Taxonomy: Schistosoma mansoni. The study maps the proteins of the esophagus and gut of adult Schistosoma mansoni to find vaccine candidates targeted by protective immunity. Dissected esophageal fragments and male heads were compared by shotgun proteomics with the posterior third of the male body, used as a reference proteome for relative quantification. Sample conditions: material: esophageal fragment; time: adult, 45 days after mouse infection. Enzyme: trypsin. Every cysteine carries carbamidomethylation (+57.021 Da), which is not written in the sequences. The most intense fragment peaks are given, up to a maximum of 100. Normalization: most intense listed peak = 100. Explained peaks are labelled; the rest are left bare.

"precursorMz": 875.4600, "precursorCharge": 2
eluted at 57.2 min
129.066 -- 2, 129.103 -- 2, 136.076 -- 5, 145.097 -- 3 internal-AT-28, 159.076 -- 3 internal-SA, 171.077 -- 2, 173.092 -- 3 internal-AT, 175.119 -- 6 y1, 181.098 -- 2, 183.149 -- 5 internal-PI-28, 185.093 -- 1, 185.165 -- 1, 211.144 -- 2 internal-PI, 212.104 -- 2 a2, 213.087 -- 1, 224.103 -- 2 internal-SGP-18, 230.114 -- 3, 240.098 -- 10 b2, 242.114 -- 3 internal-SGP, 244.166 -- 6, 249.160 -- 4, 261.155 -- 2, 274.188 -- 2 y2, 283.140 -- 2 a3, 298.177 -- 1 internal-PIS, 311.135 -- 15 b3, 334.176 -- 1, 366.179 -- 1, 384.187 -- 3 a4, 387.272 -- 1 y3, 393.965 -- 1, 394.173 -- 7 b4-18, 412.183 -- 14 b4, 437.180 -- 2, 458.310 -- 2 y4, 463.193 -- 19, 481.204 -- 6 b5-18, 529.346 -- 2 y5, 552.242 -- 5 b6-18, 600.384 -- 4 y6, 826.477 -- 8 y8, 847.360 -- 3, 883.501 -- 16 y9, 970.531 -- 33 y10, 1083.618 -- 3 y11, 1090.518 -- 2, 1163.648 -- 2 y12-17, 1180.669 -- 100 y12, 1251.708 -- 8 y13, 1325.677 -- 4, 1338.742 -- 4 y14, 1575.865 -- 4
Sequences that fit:
  (-17.03)-QQATSAPISGPEAAALVR (0.99)
Matched intensity: 80%; Cleavages seen: 15 of 17; Order not fixed by the main ion series: Q1-Q2, P11-E12